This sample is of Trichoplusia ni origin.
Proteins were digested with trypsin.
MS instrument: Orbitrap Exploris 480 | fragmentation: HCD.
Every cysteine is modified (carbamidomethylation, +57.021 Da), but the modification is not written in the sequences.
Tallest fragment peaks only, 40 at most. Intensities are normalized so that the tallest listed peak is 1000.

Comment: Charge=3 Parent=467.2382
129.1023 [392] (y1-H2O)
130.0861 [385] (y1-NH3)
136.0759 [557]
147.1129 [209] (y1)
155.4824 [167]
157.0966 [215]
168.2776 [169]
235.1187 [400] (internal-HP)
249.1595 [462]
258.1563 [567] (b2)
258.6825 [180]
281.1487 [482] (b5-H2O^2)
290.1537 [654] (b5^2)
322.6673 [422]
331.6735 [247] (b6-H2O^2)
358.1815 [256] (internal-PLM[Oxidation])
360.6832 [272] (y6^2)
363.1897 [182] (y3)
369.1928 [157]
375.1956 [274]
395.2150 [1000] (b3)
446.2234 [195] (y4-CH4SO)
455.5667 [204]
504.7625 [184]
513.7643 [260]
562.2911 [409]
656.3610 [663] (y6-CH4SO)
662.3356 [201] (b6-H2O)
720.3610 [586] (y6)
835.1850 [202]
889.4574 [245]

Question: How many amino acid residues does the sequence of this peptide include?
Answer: Residue count: 12.

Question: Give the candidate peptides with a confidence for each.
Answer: TRHPSTPLM[Oxidation]SEK (99%)